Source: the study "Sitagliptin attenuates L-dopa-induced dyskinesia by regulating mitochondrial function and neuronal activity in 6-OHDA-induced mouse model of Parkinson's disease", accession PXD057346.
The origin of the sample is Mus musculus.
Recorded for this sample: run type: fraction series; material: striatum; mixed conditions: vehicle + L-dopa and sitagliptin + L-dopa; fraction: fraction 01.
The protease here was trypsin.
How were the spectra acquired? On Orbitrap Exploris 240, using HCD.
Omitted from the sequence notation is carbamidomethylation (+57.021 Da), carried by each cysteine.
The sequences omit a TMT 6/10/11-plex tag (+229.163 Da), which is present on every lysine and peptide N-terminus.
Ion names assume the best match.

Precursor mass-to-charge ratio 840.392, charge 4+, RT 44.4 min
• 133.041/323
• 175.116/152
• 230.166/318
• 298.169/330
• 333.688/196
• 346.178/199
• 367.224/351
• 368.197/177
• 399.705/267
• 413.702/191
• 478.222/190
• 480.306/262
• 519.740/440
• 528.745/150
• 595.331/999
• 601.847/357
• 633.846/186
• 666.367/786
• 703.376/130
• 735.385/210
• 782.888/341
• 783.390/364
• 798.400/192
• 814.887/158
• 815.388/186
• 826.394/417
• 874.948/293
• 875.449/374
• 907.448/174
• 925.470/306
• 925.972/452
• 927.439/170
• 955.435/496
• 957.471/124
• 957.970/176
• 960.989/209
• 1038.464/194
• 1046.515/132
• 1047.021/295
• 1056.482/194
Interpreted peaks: {"175.116": "y1 +R", "633.846": "y9++", "814.887": "y12++ +CSD", "957.471": "y15++ +TAI", "367.224": "b1 +H", "480.306": "b2 +L", "595.331": "b3 +D", "298.169": "b3++", "666.367": "b4 +A", "333.688": "b4++", "826.394": "b5 +C", "413.702": "b5++", "955.435": "b6 +E", "478.222": "b6++", "1056.482": "b7 +T", "528.745": "b7++", "601.847": "y9-CH4SO++", "782.888": "y12-CH4SO++", "925.470": "y15-CH4SO++", "1038.464": "b7-H2O", "519.740": "b7-H2O++", "798.400": "a5", "927.439": "a6", "133.041": "imm. C(cam)", "230.166": "whole tag", "783.390": "y12-CH4SO++ M+1", "815.388": "y12++ M+1", "925.972": "y15-CH4SO++ M+1", "957.970": "y15++ M+1"}
Ranked matches:
* HLDACETM(ox)GNATAICSDKTGTLTM(ox)NR, 90%
PTMs: oxidation on M8 and oxidation on M24 | Elemental formula: C129[13C]8H230N38[15N]2O49S4 | Calculated monoisotopic mass: 3357.5827 Da | Share of listed intensity explained: 79% | Neutral mass: 3357.539 Da | Residues the ladder does not order: M8-A11, T12-I14, C15-D17, K18-N25